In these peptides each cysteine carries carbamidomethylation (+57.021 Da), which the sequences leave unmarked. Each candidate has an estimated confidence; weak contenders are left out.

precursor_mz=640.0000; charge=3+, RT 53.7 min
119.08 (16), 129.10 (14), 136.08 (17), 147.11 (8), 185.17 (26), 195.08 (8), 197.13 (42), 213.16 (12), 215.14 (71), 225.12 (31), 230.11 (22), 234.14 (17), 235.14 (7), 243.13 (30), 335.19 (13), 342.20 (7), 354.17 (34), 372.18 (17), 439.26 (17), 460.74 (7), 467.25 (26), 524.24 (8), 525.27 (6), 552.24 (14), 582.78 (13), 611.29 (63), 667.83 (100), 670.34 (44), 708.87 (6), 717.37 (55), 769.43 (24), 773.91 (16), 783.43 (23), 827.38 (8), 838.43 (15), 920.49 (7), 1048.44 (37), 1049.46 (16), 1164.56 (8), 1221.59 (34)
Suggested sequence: ELEIVIGDEHISFTTSK
Confidence: 99%
Calculated mass: 1916.9731 Da; Error: +2.6 ppm; Explained intensity: 74%; Cleavages seen: 13 of 16
Peak labels:
119.08 16 unassigned
129.10 14 y(1)-H2O
136.08 17 unassigned
147.11 8 y(1)
185.17 26 int(IV-CO)
195.08 8 unassigned
197.13 42 unassigned
213.16 12 int(IV)
215.14 71 a(2)
225.12 31 b(2)-H2O
230.11 22 unassigned
234.14 17 y(2)
235.14 7 unassigned
243.13 30 b(2)
335.19 13 y(3)
342.20 7 int(EIV)
354.17 34 b(3)-H2O
372.18 17 b(3)
439.26 17 unassigned
460.74 7 y(8)(2+)
467.25 26 b(4)-H2O
524.24 8 unassigned
525.27 6 y(9)(2+)
552.24 14 unassigned
582.78 13 y(10)(2+)
611.29 63 y(11)(2+)
667.83 100 y(12)(2+)
670.34 44 y(6)
708.87 6 unassigned
717.37 55 y(13)(2+)
769.43 24 unassigned
773.91 16 y(14)(2+)
783.43 23 y(7)
827.38 8 unassigned
838.43 15 y(15)(2+)
920.49 7 y(8)
1048.44 37 unassigned
1049.46 16 unassigned
1164.56 8 y(10)
1221.59 34 y(11)

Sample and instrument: Species: Homo sapiens. Frag. method: HCD.